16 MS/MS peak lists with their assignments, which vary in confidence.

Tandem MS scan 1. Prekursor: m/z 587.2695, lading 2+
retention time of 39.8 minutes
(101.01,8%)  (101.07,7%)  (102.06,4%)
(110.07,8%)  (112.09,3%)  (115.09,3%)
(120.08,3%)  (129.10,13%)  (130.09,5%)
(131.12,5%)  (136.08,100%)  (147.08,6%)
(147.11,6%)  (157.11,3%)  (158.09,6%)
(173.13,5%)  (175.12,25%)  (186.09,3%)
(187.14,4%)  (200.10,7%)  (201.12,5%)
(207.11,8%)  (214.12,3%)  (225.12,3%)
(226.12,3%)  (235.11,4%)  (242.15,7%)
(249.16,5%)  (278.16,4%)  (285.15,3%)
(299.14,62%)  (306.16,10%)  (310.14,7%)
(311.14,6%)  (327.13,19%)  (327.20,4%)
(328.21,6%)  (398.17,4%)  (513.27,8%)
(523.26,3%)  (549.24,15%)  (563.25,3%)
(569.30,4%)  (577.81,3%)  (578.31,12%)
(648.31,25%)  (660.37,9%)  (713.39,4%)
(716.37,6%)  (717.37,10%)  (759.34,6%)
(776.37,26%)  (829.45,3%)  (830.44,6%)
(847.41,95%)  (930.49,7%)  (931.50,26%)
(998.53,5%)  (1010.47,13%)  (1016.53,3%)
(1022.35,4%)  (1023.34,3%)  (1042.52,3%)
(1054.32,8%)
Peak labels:
175.12: y1 +R
306.16: y2 +M
549.24: y4 +NE
648.31: y5 +V
776.37: y6 +Q
847.41: y7 +A
1010.47: y8 +Y
327.13: b2 +YY
398.17: b3 +A
157.11: y1-18
158.09: y1-17
759.34: y6-17
299.14: a2
200.10: int. AQ
207.11: int. YA-28
214.12: int. VN
235.11: int. YA
101.07: Imm-Q
102.06: Imm-E
112.09: Imm-R-17
136.08: Imm-Y
Peptide call: YYAQVNEMR - 0.99
Bonds covered: 7 of 8
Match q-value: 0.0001
Species: Vibrio cholerae
Observed mass: 1172.524 Da

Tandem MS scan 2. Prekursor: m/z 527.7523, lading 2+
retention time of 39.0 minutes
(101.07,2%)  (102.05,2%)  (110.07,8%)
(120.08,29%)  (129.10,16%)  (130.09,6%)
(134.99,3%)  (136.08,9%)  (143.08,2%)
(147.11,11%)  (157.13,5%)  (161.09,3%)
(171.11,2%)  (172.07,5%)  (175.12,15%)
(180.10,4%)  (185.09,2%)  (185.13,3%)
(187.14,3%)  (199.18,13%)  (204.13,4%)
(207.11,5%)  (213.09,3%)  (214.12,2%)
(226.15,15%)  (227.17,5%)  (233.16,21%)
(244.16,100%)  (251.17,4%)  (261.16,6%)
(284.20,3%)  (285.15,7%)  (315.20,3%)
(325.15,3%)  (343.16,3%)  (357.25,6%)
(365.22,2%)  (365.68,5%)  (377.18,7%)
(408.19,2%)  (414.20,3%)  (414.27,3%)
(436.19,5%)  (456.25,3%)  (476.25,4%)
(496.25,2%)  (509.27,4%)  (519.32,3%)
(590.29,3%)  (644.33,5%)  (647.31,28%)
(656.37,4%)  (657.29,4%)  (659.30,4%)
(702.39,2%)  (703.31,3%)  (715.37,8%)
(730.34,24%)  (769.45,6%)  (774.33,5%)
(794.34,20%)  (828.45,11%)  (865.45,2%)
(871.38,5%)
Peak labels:
175.12: y1 +R
377.18: y3 +SD
476.25: y4 +V
590.29: y5 +N
647.31: y6 +G
794.34: y7 +M(+15.99)
261.16: b2 +FL
408.19: b3 +M(+15.99)
730.34: y7-64
233.16: a2
120.08: Imm-F
Peptide call: FLM(+15.99)GNVSDR - 0.99
Bonds covered: 6 of 8
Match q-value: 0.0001
Species: Vibrio cholerae
Observed mass: 1053.490 Da

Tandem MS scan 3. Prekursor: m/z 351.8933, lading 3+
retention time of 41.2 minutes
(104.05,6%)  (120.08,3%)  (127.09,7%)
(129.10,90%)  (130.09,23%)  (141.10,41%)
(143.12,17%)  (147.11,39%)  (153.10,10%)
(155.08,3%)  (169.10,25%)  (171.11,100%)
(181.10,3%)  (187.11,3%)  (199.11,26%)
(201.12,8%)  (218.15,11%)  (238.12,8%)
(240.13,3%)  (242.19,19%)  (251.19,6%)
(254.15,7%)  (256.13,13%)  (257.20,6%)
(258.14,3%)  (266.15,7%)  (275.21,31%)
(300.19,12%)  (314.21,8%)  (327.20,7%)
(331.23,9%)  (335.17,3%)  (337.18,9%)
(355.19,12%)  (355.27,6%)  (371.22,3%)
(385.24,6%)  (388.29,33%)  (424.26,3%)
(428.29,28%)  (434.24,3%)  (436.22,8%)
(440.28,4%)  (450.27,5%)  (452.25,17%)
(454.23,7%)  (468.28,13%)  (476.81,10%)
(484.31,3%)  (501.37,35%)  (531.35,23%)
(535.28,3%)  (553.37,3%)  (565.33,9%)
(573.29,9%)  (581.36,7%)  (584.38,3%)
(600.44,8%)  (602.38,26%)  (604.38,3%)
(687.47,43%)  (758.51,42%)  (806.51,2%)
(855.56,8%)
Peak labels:
147.11: y1 +K
275.21: y2 +K
388.29: y3 +L
501.37: y4 +L
251.19: y4^2
600.44: y5 +V
687.47: y6 +S
758.51: y7 +A
855.56: y8 +P
428.29: y8^2
476.81: y9^2 +P
199.11: b2 +TP
454.23: b5 +PAS
129.10: y1-18
130.09: y1-17
257.20: y2-18
181.10: b2-18
436.22: b5-18
535.28: b6-18
171.11: a2
141.10: int. PA-28
169.10: int. PA
187.11: int. SV
238.12: int. PAS-18
240.13: int. ASV-18
242.19: int. LK
256.13: int. PAS
258.14: int. ASV
266.15: int. PPA
300.19: int. SVL
355.19: int. PASV
355.27: int. LLK
371.22: int. ASVL
452.25: int. PPASV
468.28: int. PASVL
565.33: int. PPASVL
581.36: int. PASVLL
Peptide call: TPPASVLLKK - 0.99
Bonds covered: 9 of 9
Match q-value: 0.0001
Species: Vibrio cholerae
Observed mass: 1052.658 Da

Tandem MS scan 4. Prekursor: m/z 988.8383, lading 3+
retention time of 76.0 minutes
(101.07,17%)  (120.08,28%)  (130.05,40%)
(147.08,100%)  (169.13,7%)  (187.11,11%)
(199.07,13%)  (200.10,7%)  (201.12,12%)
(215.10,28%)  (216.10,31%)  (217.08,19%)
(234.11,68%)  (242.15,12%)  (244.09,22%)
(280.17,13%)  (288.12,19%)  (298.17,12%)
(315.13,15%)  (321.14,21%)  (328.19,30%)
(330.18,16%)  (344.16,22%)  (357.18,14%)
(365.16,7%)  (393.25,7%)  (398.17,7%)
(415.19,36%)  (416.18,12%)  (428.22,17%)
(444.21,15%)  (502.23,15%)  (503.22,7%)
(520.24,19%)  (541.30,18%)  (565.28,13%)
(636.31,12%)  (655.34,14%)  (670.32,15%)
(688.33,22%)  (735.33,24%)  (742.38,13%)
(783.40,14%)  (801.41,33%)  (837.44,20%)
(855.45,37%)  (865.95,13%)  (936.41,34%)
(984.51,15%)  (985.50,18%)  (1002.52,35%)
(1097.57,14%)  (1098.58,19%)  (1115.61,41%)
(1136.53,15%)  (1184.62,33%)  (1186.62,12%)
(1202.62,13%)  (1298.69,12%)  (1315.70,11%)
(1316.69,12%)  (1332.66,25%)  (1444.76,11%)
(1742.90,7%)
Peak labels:
147.08: y1 +Q
234.11: y2 +S
321.14: y3 +S
520.24: y5 +QA
735.33: y7 +SQ
357.18: b4
428.22: b5 +A
541.30: b6 +I
655.34: b7 +N
742.38: b8 +S
855.45: b9 +L
1002.52: b10 +F
1115.61: b11 +L
1202.62: b12 +S
1315.70: b13 +I
130.05: y1-17
216.10: y2-18
217.08: y2-17
502.23: y5-18
837.44: b9-18
984.51: b10-18
985.50: b10-17
1098.58: b11-17
1184.62: b12-18
1298.69: b13-17
187.11: int. VS
200.10: int. QA
201.12: int. SL
242.15: int. IQ
244.09: int. QD
288.12: int. DAT
315.13: int. QDA
344.16: int. SQQ
415.19: int. SQQA
444.21: int. SIQD
101.07: Imm-Q
120.08: Imm-F
1316.69: b13 M+1
Peptide call: TPTGAINSLFLSIQDATSEALVSQQASSQ - 0.90
Bonds covered: 15 of 28
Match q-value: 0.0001
Species: Vibrio cholerae
Observed mass: 2963.493 Da

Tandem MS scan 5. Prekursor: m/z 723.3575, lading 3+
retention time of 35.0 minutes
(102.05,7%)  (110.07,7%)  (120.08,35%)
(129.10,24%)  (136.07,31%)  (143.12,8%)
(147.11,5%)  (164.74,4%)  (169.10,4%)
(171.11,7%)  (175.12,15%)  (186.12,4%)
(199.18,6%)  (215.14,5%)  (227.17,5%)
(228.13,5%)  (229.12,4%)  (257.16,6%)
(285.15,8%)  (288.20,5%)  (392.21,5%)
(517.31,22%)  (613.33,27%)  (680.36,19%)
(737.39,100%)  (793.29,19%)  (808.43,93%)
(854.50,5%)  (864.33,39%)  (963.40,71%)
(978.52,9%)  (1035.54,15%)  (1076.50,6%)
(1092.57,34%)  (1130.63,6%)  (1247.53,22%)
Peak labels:
175.12: y1 +R
288.20: y2 +L
517.31: y5 +SAA
680.36: y6 +Y
737.39: y7 +G
808.43: y8 +A
978.52: y10 +GI
1035.54: y11 +G
1092.57: y12 +G
793.29: b6
864.33: b7 +A
963.40: b8 +V
1076.50: b9 +I
1247.53: b12 +GGG
143.12: int. VA-28
171.11: int. VA
228.13: int. IGG
285.15: int. IGGG
110.07: Imm-H
136.07: Imm-Y
Peptide call: MM(+15.99)HYDVAVIGGGIAGYSAALR - 0.55; M(+15.99)MHYDVAVIGGGIAGYSAALR - 0.40
The peaks do not settle the modification site.
Species: Vibrio cholerae
Observed mass: 2167.051 Da

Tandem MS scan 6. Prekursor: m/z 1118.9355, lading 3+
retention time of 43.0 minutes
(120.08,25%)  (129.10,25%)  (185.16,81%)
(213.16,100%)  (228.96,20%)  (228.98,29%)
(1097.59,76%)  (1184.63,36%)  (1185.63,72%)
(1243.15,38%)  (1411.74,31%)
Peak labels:
1097.59: y9
1184.63: y10 +S
1411.74: y12 +QV
1243.15: y22^2
213.16: b2 +VI
1185.63: b11
185.16: a2
120.08: Imm-F
Peptide call: VILSESQIESVIVAQEFAQVSPVLHEALYR - 0.60
Observed mass: 3353.785 Da

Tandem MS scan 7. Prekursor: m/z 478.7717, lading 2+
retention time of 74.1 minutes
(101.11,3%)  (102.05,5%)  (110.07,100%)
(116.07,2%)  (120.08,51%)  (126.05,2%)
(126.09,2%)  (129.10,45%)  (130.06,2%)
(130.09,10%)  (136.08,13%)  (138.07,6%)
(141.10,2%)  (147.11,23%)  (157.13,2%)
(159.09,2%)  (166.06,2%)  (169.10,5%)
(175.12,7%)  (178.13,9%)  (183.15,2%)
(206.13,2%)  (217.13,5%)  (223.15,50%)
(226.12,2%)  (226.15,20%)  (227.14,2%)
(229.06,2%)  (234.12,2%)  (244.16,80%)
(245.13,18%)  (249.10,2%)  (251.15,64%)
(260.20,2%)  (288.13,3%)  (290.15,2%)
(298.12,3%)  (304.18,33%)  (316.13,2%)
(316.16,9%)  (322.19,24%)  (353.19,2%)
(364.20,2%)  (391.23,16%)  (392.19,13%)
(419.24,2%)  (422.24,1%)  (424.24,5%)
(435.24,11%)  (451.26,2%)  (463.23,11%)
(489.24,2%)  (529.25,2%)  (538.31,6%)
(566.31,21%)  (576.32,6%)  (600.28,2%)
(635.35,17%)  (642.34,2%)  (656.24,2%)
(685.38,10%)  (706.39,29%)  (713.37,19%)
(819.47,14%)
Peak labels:
147.11: y1 +K
244.16: y2 +P
391.23: y3 +F
635.35: y5 +PF
706.39: y6 +A
819.47: y7 +L
251.15: b2 +HL
322.19: b3 +A
419.24: b4 +P
566.31: b5 +F
713.37: b6 +F
129.10: y1-18
130.09: y1-17
226.15: y2-18
227.14: y2-17
304.18: b3-18
223.15: a2
538.31: a5
685.38: a6
141.10: int. AP-28
169.10: int. AP
217.13: int. PF-28
245.13: int. PF
316.16: int. APF
392.19: int. PFF
463.23: int. APFF
101.11: Imm-K
110.07: Imm-H
120.08: Imm-F
Peptide call: HLAPFFPK - 0.99
Bonds covered: 7 of 7
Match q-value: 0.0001
Species: Vibrio cholerae
Observed mass: 955.529 Da

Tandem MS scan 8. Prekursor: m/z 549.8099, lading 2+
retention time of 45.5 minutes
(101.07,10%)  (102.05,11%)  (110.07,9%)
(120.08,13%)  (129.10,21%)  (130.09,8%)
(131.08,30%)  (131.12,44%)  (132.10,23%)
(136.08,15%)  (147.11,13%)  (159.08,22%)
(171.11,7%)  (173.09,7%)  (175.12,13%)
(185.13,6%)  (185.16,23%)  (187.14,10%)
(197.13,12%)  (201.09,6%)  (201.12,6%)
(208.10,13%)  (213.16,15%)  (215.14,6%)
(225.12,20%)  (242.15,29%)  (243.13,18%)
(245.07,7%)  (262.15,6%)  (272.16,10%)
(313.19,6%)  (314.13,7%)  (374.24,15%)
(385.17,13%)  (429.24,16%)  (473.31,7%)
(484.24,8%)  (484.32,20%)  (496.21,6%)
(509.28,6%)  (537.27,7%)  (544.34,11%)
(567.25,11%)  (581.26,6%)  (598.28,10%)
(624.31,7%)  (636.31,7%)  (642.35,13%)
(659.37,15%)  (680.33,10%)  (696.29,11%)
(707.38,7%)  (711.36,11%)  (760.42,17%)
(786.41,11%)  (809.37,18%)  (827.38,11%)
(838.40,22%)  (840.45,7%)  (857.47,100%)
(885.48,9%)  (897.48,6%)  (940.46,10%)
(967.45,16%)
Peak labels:
147.11: y1 +K
374.24: y3 +NL
473.31: y4 +V
544.34: y5 +A
659.37: y6 +D
760.42: y7 +T
857.47: y8 +P
429.24: y8^2
242.15: b2 +LQ
129.10: y1-18
130.09: y1-17
840.45: y8-17
225.12: b2-17
314.13: int. PTD
385.17: int. PTDA
598.28: int. PTDAVN
101.07: Imm-Q
Peptide call: LQPTDAVNLK - 0.99
Bonds covered: 7 of 9
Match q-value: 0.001
Species: Vibrio cholerae
Observed mass: 1097.605 Da

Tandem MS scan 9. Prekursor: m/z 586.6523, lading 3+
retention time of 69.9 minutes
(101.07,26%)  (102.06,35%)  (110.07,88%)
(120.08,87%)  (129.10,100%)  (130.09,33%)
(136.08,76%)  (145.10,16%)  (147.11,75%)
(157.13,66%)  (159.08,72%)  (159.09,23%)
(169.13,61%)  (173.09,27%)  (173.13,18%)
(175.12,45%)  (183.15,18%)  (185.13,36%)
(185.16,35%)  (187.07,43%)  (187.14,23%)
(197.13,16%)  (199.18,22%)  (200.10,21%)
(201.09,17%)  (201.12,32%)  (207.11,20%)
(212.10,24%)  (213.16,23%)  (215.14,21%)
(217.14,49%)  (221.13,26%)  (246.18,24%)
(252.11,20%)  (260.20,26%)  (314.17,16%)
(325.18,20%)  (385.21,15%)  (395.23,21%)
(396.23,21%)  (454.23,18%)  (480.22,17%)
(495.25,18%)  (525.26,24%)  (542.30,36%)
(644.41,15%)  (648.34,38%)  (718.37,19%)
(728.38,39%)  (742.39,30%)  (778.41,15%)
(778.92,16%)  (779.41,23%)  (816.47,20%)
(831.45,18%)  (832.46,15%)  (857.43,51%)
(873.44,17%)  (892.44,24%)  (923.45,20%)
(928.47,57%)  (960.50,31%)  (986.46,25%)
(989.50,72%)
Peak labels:
147.11: y1 +K
260.20: y2 +L
778.41: y6
892.44: y7 +N
989.50: y8 +P
495.25: y8^2
185.13: b2 +AI
385.21: b4 +AE
129.10: y1-18
130.09: y1-17
157.13: a2
314.17: int. IAE
325.18: int. IPN
396.23: int. AIPN
101.07: Imm-Q
102.06: Imm-E
120.08: Imm-F
Peptide call: AIAELSAIPNQQFDLK - 0.90
Bonds covered: 7 of 15
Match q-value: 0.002
Species: Vibrio cholerae
Observed mass: 1756.935 Da

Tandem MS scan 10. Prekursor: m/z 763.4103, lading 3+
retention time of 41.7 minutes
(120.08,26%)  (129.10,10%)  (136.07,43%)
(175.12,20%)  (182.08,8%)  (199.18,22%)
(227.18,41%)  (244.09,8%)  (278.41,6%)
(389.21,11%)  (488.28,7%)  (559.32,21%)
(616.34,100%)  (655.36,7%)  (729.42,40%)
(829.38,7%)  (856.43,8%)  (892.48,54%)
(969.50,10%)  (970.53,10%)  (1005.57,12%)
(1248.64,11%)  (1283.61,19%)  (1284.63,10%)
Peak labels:
175.12: y1 +R
389.21: y3 +VD
488.28: y4 +V
559.32: y5 +A
616.34: y6 +G
729.42: y7 +L
892.48: y8 +Y
1005.57: y9 +L
1248.64: y11 +NE
227.18: b2 +IL
655.36: b6
856.43: b8 +SN
969.50: b9 +I
1283.61: b12 +ANE
199.18: a2
244.09: int. NE
136.07: Imm-Y
Peptide call: ILVEEASNIANELYLGAVVDR - 0.99
Bonds covered: 13 of 20
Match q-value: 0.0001
Species: Vibrio cholerae
Observed mass: 2287.209 Da

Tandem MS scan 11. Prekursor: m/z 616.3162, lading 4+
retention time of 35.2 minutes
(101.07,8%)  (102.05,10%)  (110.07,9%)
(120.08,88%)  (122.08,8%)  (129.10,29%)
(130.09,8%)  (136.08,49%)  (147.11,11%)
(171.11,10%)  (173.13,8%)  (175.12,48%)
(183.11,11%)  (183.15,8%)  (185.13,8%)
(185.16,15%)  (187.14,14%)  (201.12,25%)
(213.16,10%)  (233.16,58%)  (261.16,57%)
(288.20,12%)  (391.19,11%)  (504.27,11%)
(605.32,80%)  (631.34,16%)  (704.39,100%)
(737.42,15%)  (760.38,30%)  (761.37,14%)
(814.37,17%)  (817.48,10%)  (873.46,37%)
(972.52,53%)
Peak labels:
175.12: y1 +R
391.19: y3 +TD
504.27: y4 +I
605.32: y5 +T
704.39: y6 +V
817.48: y7 +I
761.37: b8
183.11: a2
171.11: int. VA
173.13: int. VT-28
185.16: int. IV-28
201.12: int. VT
213.16: int. IV
101.07: Imm-Q
110.07: Imm-H
120.08: Imm-F
Peptide call: (-17.03)-QVADGVAHIHASFNNTIVTITDR - 0.90
Bonds covered: 7 of 22
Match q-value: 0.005
Species: Vibrio cholerae
Observed mass: 2461.236 Da

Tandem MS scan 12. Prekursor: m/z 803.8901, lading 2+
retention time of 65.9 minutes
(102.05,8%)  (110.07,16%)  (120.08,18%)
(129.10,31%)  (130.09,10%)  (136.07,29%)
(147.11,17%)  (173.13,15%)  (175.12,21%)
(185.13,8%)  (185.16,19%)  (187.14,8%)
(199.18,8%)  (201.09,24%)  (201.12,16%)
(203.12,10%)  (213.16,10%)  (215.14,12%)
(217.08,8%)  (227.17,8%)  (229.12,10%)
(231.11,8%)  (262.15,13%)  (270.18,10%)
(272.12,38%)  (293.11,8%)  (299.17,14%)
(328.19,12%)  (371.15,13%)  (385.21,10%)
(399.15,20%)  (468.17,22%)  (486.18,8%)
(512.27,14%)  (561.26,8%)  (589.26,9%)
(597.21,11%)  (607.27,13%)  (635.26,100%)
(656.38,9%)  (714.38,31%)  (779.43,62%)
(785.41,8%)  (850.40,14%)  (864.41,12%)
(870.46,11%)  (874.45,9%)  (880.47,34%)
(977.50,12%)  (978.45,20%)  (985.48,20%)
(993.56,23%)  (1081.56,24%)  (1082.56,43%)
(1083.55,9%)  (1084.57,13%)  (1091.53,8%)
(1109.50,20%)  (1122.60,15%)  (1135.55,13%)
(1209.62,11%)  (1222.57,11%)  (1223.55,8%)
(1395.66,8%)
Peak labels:
147.11: y1 +K
864.41: y7
1109.50: y9 +NM
1222.57: y10 +L
201.09: b2 +AE
272.12: b3 +A
385.21: b4 +L
129.10: y1-18
130.09: y1-17
102.05: Imm-E
120.08: Imm-F
Peptide call: AEALLNMNDVQFNK - 0.90
Bonds covered: 6 of 13
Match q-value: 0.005
Species: Vibrio cholerae
Observed mass: 1605.766 Da

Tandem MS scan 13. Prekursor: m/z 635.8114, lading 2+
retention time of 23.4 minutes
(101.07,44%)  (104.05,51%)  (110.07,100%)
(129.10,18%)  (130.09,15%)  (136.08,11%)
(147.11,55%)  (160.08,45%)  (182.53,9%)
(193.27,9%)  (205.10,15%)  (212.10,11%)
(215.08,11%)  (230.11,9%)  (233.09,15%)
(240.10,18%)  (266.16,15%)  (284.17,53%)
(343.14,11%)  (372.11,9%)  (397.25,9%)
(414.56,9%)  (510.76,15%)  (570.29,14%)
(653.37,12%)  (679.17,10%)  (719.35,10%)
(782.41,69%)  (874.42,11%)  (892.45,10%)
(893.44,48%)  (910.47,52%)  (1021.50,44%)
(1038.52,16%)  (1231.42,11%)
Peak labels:
147.11: y1 +K
284.17: y2 +H
397.25: y3 +L
653.37: y5 +QQ
782.41: y6 +E
910.47: y7 +Q
1038.52: y8 +Q
570.29: y9^2 +T
233.09: b2 +MT
129.10: y1-18
130.09: y1-17
266.16: y2-18
892.45: y7-18
893.44: y7-17
1021.50: y8-17
510.76: y8-18^2
215.08: b2-18
343.14: b3-18
205.10: a2
212.10: int. TQ-18
230.11: int. TQ
101.07: Imm-Q
104.05: Imm-M
110.07: Imm-H
Peptide call: MTQQEQQLHK - 0.99
Bonds covered: 8 of 9
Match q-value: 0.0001
Species: Vibrio cholerae
Observed mass: 1269.608 Da

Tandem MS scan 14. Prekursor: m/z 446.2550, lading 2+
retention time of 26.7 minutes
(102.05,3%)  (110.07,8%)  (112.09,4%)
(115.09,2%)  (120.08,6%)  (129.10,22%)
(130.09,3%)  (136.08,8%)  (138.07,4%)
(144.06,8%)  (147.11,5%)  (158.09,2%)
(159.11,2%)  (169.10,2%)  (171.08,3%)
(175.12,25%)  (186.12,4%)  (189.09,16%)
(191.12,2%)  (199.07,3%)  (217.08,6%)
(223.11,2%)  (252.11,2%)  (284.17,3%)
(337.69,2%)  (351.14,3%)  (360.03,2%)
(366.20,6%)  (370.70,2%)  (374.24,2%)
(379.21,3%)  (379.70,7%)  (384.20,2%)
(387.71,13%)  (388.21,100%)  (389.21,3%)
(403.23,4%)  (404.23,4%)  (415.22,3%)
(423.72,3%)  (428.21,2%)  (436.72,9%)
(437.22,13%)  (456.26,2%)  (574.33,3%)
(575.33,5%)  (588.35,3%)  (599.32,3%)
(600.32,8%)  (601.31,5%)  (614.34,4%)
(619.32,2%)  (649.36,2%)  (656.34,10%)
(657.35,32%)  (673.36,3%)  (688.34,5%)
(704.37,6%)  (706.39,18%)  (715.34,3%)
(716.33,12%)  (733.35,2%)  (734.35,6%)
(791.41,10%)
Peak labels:
147.11: y1 +K
374.24: y4 +GAV
649.36: y6 +FQ
706.39: y7 +G
186.12: b2 +GK
129.10: y1-18
130.09: y1-17
169.10: b2-17
120.08: Imm-F
Peptide call: GKGFQGAVK - 0.90
Bonds covered: 4 of 8
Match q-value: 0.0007
Species: Vibrio cholerae
Observed mass: 890.495 Da

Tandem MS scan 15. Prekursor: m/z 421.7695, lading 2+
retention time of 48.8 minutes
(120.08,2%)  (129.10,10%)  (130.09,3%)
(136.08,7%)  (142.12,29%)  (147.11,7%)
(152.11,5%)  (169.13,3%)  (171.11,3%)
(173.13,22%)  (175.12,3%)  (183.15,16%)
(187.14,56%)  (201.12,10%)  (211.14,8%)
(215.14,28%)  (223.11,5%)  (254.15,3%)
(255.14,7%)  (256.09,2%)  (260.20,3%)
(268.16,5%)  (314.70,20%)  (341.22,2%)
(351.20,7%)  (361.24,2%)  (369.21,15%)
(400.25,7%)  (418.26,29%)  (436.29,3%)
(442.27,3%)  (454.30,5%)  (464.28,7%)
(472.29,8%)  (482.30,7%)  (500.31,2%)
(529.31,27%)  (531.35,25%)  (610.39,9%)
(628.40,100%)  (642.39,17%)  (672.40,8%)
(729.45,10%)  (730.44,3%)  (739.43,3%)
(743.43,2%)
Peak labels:
147.11: y1 +K
260.20: y2 +L
361.24: y3 +T
418.26: y4 +G
531.35: y5 +L
628.40: y6 +P
314.70: y6^2
729.45: y7 +T
215.14: b2 +IT
482.30: b5 +PLG
129.10: y1-18
130.09: y1-17
400.25: y4-18
201.12: y4-17^2
610.39: y6-18
464.28: b5-18
187.14: a2
454.30: a5
171.11: int. LG
183.15: int. PL-28
211.14: int. PL
268.16: int. PLG
369.21: int. TPLG
Peptide call: ITPLGTLK - 0.99
Bonds covered: 7 of 7
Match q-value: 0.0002
Species: Vibrio cholerae
Observed mass: 841.524 Da

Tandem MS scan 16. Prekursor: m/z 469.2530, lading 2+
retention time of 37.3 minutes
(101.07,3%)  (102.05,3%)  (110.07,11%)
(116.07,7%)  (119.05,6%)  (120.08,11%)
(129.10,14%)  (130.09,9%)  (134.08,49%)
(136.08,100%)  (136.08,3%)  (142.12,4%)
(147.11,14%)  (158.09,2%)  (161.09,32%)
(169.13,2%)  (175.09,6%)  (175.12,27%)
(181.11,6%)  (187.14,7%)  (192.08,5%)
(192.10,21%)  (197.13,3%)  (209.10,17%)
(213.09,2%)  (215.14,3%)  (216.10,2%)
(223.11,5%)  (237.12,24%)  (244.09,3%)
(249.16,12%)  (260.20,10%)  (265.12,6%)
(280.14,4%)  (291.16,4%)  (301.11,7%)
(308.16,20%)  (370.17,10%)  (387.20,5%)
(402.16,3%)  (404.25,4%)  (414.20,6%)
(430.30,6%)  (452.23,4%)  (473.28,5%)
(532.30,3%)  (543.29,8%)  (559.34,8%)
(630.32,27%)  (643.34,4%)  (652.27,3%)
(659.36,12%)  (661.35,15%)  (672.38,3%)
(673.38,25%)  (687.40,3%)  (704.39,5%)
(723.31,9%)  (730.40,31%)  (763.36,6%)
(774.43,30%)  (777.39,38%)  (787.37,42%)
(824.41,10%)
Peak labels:
147.11: y1 +K
260.20: y2 +I
430.30: y4 +GI
559.34: y5 +E
673.38: y6 +N
774.43: y7 +T
265.12: b2 +YT
129.10: y1-18
130.09: y1-17
237.12: a2
301.11: int. NEG
402.16: int. TNEG
414.20: int. NEGI
102.05: Imm-E
136.08: Imm-Y
Peptide call: YTNEGIIK - 0.99
Bonds covered: 6 of 7
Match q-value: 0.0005
Species: Vibrio cholerae
Observed mass: 936.491 Da

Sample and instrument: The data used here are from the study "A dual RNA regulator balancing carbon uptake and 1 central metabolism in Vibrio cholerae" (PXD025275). Sample origin: Vibrio cholerae O1 biovar El Tor str. N16961. Co-immunoprecipitation proteomics to identify proteins binding the small protein VcdP in Vibrio cholerae. Wild-type cells carrying an empty vector control or a SPA-tagged VcdP over-expression plasmid were pulled down with anti-FLAG antibody, in three replicates each. Experimental condition: material: cell lysate immunoprecipitate; genotype: wild type with SPA-tagged vcdP over-expression plasmid; treatment: anti-FLAG pull-down; medium: LB; time: mid-log phase. Digestion of the proteins employed trypsin. Instrument: Q Exactive Plus, HCD.